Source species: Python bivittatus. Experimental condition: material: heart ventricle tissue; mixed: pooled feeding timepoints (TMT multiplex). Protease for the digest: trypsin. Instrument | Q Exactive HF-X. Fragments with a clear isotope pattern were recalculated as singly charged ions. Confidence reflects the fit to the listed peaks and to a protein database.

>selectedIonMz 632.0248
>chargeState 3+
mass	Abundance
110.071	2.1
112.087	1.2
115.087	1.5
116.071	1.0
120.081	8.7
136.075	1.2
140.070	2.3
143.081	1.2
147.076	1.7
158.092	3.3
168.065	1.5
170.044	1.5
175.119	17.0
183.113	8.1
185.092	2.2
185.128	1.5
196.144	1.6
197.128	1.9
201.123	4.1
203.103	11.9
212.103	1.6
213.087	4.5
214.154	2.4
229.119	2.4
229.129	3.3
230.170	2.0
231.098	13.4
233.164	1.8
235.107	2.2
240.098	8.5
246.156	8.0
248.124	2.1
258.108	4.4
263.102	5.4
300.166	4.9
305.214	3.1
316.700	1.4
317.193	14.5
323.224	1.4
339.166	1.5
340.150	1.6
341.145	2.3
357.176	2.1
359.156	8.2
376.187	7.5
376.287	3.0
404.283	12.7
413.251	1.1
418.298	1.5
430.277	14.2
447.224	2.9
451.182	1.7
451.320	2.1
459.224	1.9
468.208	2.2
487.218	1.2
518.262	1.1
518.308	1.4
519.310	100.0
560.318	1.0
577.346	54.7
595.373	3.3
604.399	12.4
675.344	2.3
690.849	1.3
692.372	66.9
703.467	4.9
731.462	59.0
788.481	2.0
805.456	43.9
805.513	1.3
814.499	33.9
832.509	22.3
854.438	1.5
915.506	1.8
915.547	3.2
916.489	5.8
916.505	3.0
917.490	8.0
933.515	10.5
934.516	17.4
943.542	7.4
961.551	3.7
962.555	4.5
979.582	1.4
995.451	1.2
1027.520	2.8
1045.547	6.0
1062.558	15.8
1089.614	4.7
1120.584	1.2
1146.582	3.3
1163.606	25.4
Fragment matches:
y1 +R	175.119
y2 +A	246.156
y3 +A	317.193
y4 +L	430.277
y5 +F	577.346
y6 +D	692.372
y7 +I	805.456
y8 +Q	933.515
y9 +E	1062.558
y10 +T	1163.606
b1 +[TMTpro]-V	404.283
b2 +D	519.310
b4 +IV	731.462
b5 +T	832.509
b6 +E	961.551
b7 +Q	1089.614
y1-NH3	158.092
y2-NH3	229.129
y3-NH3	300.166
y4-NH3	413.251
y5-NH3	560.318
y6-NH3	675.344
y8-H2O	915.506
y8-NH3	916.489
y10-NH3	1146.582
b5-H2O	814.499
b6-H2O	943.542
a1	376.287
a3	604.399
a4	703.467
internal AA-CO	115.087
internal AA	143.081
internal VT-H2O	183.113
internal LA	185.128
internal VT	201.123
internal TE-CO	203.103
internal TE-H2O	213.087
internal DI	229.119
internal TE	231.098
internal DF-CO	235.107
internal EQ-H2O	240.098
internal EQ	258.108
internal DF	263.102
internal TEQ-H2O	341.145
internal QID	357.176
internal TEQ	359.156
internal IDF	376.187
internal DFLA	447.224
imm R-NH3	112.087
imm F	120.081
cleaved tag	305.214
b6 iso1	962.555
Leading candidate: [TMTpro]-VDIVTEQIDFLAAR, 0.99
PTMs: a TMTpro tag on the N-terminus | Calculated mass: 1893.0532 Da | Matched intensity: 87% | Cleavages seen: 12 of 13 | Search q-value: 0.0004 | Taxon: Python bivittatus